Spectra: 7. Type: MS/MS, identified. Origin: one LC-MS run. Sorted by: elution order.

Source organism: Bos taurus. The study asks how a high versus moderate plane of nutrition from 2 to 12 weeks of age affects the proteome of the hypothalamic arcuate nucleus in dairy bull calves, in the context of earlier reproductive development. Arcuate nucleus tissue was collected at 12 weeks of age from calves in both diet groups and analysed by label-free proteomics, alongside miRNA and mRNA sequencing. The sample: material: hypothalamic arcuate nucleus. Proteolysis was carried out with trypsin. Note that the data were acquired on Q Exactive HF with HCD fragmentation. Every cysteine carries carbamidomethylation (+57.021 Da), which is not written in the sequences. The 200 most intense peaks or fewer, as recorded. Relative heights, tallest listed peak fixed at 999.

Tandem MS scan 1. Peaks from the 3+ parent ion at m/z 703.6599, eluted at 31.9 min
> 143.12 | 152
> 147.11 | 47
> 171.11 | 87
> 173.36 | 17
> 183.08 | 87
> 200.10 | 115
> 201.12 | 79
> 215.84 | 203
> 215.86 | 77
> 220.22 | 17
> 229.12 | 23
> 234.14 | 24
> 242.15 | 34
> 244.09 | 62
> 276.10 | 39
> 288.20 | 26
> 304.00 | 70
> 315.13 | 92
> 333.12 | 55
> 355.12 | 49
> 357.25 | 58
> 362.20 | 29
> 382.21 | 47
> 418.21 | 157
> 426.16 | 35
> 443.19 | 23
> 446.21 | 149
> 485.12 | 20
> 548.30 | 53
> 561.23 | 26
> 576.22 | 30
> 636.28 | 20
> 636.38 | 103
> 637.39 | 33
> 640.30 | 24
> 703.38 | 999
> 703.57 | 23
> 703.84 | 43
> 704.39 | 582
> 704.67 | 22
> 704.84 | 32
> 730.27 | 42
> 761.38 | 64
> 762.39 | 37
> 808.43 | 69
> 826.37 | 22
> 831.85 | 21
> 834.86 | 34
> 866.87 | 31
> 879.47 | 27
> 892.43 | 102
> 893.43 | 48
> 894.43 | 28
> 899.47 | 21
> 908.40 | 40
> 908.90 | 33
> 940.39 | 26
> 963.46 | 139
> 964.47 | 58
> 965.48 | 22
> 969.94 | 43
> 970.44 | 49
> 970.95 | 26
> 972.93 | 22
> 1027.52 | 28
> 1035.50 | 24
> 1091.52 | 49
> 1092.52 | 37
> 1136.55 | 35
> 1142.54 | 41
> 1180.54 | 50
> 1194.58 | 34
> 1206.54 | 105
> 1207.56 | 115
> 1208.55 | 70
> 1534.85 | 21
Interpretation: AVADTGSEGQGPCAGDPAALHK (90%)
Calculated monoisotopic mass: 2107.9593 Da
Precursor error: -0.7 ppm
Backbone bonds with an ion: 8 of 21
From protein: Zinc fingers and homeoboxes 3 (ZHX3, A0ABI0NPU6)
Peak assignments:
y1	147.11
y6	636.38
y8	808.43
y9	879.47
y11	1136.55
y17 2+	826.37
y20 2+	969.94
b2	171.11
b3	242.15
b21-H2O 2+	972.93
a2	143.12
y6 M+1	637.39
y20 2+ M+1	970.44
y20 2+ M+2	970.95

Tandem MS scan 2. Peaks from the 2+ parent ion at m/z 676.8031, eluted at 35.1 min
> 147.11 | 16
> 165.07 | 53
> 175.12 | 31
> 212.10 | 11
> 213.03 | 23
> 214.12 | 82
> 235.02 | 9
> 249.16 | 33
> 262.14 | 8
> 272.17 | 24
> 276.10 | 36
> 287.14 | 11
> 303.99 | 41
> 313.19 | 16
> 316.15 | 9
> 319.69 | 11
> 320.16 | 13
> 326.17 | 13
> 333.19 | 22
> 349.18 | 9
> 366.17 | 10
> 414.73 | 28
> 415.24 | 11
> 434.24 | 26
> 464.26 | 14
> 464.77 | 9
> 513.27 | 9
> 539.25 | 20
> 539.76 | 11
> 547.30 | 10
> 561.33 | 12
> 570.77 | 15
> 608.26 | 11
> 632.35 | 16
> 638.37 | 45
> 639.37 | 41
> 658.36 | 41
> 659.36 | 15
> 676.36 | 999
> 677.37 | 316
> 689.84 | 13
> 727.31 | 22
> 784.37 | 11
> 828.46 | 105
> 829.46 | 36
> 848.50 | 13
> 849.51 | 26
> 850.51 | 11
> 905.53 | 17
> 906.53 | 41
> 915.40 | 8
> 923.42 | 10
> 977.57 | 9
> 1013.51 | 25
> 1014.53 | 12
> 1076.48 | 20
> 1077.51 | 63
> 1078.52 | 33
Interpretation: M(ox)QPGPVFGNM(ox)DK (90%)
Calculated monoisotopic mass: 1351.5901 Da
Precursor error: +1.2 ppm
Backbone bonds with an ion: 5 of 11
From protein: VIP36-like protein (LMAN2L, Q2HJD1)
Peak assignments:
y1	147.11
y2	262.14
y6	727.31
y8	923.42
y10	1077.51
y10 2+	539.25
b2	276.10
y10-CH4SO	1013.51
b2-CH4SO	212.10
y10 2+ M+1	539.76
y10 M+1	1078.52

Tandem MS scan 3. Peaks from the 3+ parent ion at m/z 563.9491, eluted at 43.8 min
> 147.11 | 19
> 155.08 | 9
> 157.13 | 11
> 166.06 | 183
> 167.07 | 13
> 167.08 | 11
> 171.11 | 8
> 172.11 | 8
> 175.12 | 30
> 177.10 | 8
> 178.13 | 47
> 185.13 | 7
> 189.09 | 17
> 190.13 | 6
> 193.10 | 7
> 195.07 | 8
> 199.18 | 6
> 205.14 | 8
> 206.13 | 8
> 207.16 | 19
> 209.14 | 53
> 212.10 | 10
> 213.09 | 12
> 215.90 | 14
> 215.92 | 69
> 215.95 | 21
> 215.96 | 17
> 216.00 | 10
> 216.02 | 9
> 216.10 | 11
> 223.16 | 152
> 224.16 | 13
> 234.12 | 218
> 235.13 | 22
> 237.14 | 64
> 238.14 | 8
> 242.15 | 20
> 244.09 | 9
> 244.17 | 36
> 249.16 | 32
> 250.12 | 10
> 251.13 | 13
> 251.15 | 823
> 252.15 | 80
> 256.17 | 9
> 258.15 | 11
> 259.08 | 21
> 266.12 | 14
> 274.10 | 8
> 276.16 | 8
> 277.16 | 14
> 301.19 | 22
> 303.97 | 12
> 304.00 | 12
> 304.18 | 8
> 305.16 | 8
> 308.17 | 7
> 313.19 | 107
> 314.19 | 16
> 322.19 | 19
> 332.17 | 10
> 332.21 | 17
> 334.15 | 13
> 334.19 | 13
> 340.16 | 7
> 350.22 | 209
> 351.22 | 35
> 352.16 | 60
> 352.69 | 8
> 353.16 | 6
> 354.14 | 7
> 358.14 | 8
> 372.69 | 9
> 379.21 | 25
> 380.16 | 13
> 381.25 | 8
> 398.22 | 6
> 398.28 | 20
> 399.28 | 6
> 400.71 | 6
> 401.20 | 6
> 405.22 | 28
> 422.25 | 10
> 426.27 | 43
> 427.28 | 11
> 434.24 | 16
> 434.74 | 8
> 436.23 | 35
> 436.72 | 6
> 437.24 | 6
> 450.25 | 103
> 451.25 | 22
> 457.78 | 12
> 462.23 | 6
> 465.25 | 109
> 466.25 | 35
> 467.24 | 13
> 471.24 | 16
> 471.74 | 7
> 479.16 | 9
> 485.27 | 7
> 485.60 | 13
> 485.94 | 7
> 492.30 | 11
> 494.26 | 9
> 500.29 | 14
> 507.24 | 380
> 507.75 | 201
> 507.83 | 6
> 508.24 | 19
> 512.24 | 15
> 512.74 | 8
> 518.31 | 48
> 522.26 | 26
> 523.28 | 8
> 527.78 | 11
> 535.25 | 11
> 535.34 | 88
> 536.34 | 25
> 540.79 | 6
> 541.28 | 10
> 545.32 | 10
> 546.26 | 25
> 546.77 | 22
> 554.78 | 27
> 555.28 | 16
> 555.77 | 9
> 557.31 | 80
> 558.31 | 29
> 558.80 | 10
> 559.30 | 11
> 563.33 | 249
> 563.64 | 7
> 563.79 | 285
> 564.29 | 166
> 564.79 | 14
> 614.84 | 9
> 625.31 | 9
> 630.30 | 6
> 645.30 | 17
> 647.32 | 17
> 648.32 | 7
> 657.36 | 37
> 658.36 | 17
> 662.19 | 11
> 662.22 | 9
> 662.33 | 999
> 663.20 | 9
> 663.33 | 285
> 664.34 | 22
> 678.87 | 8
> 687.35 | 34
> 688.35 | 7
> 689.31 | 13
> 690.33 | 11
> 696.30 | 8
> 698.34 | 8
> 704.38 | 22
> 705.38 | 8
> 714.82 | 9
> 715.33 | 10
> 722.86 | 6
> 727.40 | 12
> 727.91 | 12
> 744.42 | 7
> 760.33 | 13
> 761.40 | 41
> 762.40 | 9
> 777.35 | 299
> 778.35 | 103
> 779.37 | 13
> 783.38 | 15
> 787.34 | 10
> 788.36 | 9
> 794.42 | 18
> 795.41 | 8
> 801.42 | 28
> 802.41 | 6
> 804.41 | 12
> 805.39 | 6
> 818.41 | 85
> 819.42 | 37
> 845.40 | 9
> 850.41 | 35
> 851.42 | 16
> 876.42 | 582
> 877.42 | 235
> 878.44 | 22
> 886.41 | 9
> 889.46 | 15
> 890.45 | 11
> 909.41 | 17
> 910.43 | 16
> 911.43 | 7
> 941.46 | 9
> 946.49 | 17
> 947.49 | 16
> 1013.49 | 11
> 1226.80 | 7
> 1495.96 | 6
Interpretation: LYQGAGGPGAGGFGAQGPK (90%)
Calculated monoisotopic mass: 1688.8271 Da
Precursor error: -0.9 ppm
Backbone bonds with an ion: 13 of 18
Peak assignments:
y1	147.11
y2	244.17
y3	301.19
y5	500.29
y6	557.31
y7	704.38
y7 2+	352.69
y8	761.40
y9	818.41
y10	889.46
y11	946.49
y12 2+	522.26
b2	277.16
b4	462.23
b7	647.32
y7-NH3	687.35
y8-NH3 2+	372.69
y9-NH3 2+	401.20
y10-NH3 2+	436.72
b9-H2O	783.38
a2	249.16
y6 M+1	558.31
b7 M+1	648.32
y7 M+1	705.38
y8 M+1	762.40
y9 M+1	819.42
y11 M+1	947.49

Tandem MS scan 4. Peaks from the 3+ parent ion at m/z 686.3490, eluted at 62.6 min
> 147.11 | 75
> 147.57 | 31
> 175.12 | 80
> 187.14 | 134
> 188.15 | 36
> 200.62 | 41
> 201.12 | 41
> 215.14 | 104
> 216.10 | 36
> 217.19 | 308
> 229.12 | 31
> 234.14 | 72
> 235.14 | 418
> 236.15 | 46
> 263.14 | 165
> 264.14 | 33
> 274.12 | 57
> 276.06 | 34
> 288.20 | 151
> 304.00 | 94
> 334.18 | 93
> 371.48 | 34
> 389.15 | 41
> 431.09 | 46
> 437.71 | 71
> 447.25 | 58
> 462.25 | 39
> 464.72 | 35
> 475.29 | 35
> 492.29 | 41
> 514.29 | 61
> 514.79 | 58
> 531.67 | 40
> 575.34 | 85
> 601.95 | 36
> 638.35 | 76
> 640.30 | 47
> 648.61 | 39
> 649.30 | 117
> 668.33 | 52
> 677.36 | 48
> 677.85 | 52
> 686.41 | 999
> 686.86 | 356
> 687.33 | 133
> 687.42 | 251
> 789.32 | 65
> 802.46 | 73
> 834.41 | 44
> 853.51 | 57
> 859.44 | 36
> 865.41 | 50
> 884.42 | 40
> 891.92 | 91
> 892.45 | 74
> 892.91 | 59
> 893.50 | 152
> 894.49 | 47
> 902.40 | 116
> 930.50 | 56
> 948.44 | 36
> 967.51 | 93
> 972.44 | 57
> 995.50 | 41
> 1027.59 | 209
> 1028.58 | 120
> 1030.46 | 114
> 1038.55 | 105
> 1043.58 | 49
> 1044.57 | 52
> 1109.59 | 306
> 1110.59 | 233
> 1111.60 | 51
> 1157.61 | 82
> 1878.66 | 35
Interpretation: SGYTHQDLQPQNILIDSK (90%)
Calculated monoisotopic mass: 2056.0225 Da
Precursor error: +1.3 ppm
Backbone bonds with an ion: 8 of 17
From protein: Ribonuclease L (RNASEL, A5H027)
Peak assignments:
y1	147.11
y2	234.14
y4	462.25
y5	575.34
y7	802.46
y9	1027.59
y9 2+	514.29
b7	789.32
b8	902.40
b9	1030.46
y9 2+ M+1	514.79
y9 M+1	1028.58

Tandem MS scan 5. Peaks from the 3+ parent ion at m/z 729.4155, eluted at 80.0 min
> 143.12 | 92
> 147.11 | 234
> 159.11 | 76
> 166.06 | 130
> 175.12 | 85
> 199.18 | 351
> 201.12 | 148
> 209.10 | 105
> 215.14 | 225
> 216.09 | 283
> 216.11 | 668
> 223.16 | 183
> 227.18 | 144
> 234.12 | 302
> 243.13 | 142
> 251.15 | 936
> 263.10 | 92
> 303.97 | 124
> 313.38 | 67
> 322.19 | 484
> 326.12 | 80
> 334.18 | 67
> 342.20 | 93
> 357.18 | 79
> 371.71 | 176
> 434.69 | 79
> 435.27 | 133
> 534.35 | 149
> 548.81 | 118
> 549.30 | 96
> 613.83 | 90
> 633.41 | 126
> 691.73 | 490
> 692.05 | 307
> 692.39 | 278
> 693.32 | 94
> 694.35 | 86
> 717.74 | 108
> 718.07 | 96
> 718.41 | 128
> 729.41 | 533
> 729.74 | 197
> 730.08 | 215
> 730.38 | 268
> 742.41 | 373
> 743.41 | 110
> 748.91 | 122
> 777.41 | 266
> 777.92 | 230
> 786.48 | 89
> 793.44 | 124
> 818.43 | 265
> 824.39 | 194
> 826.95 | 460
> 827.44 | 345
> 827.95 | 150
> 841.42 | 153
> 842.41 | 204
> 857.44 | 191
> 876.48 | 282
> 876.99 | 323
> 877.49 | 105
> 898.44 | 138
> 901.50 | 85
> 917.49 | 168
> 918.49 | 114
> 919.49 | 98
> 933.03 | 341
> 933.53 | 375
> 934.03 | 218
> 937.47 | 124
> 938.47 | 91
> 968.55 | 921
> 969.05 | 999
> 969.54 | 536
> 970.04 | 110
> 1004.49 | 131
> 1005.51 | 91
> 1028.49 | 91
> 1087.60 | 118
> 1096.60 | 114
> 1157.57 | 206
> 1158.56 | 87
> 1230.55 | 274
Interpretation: LHALVVGPGLGRDDALLENVK (90%)
Calculated monoisotopic mass: 2185.2219 Da
Precursor error: +1.3 ppm
Backbone bonds with an ion: 9 of 20
From protein: ATP-dependent (S)-NAD(P)H-hydrate dehydratase (NAXD, E1BNQ4)
Peak assignments:
y1	147.11
y7	786.48
y8	901.50
y14 2+	748.91
y15 2+	777.41
y16 2+	826.95
y17 2+	876.48
y18 2+	933.03
y19 2+	968.55
b2	251.15
b3	322.19
b4	435.27
b5	534.35
b6	633.41
y16-NH3 2+	818.43
a2	223.16
p 3+	729.41
internal-LEN	357.18
p 3+ M+1	729.74
y15 2+ M+1	777.92
y17 2+ M+1	876.99
y17 2+ M+2	877.49
y18 2+ M+1	933.53
y18 2+ M+2	934.03
y19 2+ M+1	969.05
y19 2+ M+2	969.54
y19 2+ M+3	970.04

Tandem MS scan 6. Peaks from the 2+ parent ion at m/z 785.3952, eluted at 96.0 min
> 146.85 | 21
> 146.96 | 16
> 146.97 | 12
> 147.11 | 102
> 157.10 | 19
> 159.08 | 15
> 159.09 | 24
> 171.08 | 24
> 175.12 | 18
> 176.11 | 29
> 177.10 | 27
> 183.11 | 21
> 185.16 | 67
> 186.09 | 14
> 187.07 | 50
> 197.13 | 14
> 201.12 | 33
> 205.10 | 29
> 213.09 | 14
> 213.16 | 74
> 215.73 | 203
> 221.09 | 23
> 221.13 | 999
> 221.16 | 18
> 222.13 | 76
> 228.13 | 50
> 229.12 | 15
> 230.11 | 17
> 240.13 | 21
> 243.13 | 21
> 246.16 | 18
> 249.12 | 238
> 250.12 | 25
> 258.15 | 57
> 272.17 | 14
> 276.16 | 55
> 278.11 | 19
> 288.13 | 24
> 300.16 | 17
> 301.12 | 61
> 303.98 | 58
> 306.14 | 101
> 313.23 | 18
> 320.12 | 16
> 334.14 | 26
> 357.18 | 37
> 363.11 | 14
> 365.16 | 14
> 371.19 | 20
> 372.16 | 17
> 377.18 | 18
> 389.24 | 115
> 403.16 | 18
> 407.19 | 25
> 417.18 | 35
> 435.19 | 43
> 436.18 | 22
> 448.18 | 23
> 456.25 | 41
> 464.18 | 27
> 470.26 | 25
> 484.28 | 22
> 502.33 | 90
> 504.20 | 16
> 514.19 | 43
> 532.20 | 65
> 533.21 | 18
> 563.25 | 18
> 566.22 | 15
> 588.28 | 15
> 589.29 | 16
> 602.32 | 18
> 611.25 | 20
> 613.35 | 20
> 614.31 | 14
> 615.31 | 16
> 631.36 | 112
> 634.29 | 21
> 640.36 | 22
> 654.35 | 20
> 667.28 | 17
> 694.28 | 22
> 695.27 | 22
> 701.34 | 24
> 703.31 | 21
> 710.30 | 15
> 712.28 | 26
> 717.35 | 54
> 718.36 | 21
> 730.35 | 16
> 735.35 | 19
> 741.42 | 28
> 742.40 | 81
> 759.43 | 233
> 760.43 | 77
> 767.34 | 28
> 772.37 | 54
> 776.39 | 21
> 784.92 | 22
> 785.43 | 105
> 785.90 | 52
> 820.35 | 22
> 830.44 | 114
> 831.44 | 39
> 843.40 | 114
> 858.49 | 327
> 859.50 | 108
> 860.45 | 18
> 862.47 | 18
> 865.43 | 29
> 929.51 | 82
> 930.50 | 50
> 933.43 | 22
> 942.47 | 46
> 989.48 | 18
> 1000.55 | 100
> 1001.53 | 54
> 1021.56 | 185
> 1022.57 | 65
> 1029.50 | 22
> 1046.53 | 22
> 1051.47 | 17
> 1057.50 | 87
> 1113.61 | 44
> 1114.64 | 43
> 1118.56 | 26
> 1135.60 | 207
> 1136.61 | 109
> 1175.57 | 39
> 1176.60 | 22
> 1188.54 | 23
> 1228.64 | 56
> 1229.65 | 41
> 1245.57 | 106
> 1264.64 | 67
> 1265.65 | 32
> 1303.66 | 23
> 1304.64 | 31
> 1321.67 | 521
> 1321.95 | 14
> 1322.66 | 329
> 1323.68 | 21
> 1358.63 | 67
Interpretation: TFGENYVQELLEK (99%)
Calculated monoisotopic mass: 1568.7722 Da
Precursor error: +2.3 ppm
Backbone bonds with an ion: 11 of 12
From protein: Pyridoxal phosphate homeostasis protein (PLPBP, Q3T0G5)
Peak assignments:
y1	147.11
y2	276.16
y3	389.24
y4	502.33
y5	631.36
y6	759.43
y7	858.49
y8	1021.56
y9	1135.60
y10	1264.64
y11	1321.67
b2	249.12
b3	306.14
b4	435.19
y2-H2O	258.15
y5-H2O	613.35
y6-H2O	741.42
y6-NH3	742.40
y9-NH3	1118.56
y11-H2O	1303.66
y11-NH3	1304.64
b3-H2O	288.13
b4-H2O	417.18
b5-NH3	532.20
b6-H2O	694.28
b6-NH3	695.27
a2	221.13
a4	407.19
p-H2O 2+	776.39
internal-GE-CO	159.08
internal-FG-CO	177.10
internal-GE	187.07
internal-FG	205.10
internal-VQ	228.13
internal-EL	243.13
internal-NY	278.11
internal-GEN	301.12
internal-FGE	334.14
internal-VQE	357.18
internal-NYV	377.18
internal-FGEN	448.18
internal-GENY	464.18
internal-VQEL	470.26
internal-QELL	484.28
a2 M+1	222.13
y6 M+1	760.43
y7 M+1	859.50
y8 M+1	1022.57
y9 M+1	1136.61
y10 M+1	1265.65
y11 M+1	1322.66
Likely also present: IVIGMDVAASEFYR (2+), giving y1 175.12, b2 213.16, y6 772.37, y7 843.40, y8 942.47, y9 1057.50, y10 1188.54, y12 1358.63

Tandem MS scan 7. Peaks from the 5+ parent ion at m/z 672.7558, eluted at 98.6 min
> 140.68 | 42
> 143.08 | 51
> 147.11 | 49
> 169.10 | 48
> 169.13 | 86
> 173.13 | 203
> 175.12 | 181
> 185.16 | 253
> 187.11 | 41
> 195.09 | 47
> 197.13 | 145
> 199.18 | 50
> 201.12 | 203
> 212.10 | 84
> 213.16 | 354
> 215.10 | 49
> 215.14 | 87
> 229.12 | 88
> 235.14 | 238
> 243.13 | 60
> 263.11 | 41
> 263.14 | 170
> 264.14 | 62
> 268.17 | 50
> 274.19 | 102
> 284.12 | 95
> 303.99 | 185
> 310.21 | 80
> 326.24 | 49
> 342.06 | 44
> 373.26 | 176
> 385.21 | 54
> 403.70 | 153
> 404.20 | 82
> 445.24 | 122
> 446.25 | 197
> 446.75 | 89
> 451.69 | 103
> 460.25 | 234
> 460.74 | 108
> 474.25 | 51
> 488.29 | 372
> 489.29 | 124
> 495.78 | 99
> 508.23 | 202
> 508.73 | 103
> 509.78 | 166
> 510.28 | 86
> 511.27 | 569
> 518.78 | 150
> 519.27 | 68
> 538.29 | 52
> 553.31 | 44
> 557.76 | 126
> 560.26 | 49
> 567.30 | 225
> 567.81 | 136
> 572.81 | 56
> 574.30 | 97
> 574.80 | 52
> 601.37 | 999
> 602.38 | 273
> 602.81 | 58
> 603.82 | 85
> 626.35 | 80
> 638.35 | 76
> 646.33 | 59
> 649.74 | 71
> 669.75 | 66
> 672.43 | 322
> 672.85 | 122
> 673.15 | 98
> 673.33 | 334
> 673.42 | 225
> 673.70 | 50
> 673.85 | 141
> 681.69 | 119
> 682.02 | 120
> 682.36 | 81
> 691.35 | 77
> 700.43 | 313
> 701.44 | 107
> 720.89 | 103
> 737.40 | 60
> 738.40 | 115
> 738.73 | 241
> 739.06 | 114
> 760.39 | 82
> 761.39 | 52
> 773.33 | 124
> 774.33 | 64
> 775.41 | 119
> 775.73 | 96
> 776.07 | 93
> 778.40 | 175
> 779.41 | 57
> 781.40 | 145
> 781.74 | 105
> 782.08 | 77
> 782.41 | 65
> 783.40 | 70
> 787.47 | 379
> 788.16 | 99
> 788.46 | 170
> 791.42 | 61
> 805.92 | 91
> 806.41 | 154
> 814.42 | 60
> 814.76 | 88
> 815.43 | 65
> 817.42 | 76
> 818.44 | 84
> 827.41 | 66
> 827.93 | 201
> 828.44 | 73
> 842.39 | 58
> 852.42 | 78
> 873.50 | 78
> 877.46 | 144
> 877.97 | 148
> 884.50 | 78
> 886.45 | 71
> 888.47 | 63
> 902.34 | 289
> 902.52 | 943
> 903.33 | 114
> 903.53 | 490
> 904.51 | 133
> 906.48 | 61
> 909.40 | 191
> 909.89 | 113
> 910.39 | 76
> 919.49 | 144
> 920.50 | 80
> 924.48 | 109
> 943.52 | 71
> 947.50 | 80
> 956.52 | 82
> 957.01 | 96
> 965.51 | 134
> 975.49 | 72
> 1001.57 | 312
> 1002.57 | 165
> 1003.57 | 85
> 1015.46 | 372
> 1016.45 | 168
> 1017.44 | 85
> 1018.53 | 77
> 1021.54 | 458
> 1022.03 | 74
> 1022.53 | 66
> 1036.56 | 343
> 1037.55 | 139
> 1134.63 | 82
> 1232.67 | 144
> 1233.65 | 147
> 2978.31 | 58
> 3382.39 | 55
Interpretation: VIHDHFGIVEGLMTTVHAITATQKTVDGPSGK (90%)
Calculated monoisotopic mass: 3358.7344 Da
Precursor error: +2.5 ppm
Backbone bonds with an ion: 16 of 31
From protein: Glyceraldehyde-3-phosphate dehydrogenase (GAPDH, P10096)
Peak assignments:
y1	147.11
y5	445.24
y6	560.26
y8	760.39
y9	888.47
y15 2+	737.40
y16 2+	805.92
y19 2+	956.52
y20 3+	681.69
y22 3+	738.40
y23 3+	781.40
y24 3+	814.42
b2	213.16
b7	806.41
b7 2+	403.70
b8	919.49
b8 2+	460.25
b9	1018.53
b9 2+	509.78
b10 2+	574.30
b11 2+	602.81
b14 2+	775.41
y2-NH3	187.11
y19-H2O 2+	947.50
a2	185.16
a7	778.40
b7 2+ M+1	404.20
b8 2+ M+1	460.74
b9 2+ M+1	510.28
b10 2+ M+1	574.80
y20 3+ M+1	682.02
y20 3+ M+2	682.36
y22 3+ M+1	738.73
y8 M+1	761.39
y24 3+ M+1	814.76
b8 M+1	920.50